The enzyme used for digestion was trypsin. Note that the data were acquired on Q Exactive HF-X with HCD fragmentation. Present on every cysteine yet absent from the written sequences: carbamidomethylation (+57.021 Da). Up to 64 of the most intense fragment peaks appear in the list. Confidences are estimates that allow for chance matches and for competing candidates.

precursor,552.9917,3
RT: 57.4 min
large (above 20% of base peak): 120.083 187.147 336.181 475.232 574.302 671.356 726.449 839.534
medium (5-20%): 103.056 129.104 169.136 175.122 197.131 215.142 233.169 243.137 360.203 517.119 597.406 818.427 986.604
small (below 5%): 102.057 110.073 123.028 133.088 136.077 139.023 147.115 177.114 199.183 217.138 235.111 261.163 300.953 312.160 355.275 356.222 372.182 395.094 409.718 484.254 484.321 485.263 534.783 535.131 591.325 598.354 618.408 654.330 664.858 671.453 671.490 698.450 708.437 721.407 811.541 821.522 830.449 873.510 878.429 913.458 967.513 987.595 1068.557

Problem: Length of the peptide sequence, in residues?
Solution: It has 14 residues.

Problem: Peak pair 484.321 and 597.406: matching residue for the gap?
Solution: The difference is 113.085, which corresponds to leucine or isoleucine (L/I), residue mass 113.084.

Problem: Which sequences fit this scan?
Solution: KLLELELFPVDNAR, 99%

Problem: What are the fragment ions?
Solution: immonium E at 102.057 | immonium F at 120.083 | b3-H2O²⁺ at 169.136 | y1 at 175.122 | int. PV at 197.131 | int. LE-CO at 215.142 | int. LF-CO at 233.169 | int. LE at 243.137 | int. LF at 261.163 | int. PVD at 312.160 | y6²⁺ at 336.181 | b3 at 355.275 | int. LLE at 356.222 | y3 at 360.203 | int. ELE at 372.182 | y7²⁺ at 409.718 | y4 at 475.232 | b4 at 484.321 | y5 at 574.302 | b5 at 597.406 | y6-NH3 at 654.330 | y6 at 671.356 | a6 at 698.450 | b6-H2O at 708.437 | b6 at 726.449 | a7 at 811.541 | y7 at 818.427 | b7-H2O at 821.522 | b7 at 839.534 | b8 at 986.604

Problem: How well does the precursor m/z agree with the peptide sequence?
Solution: A theoretical m/z of 552.9822 puts the error at +17.2 ppm.

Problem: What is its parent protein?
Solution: PD-(D/E)XK motif protein (MX635_10175, A0AAW8REZ8, Carnobacterium divergens), residues 235 to 248.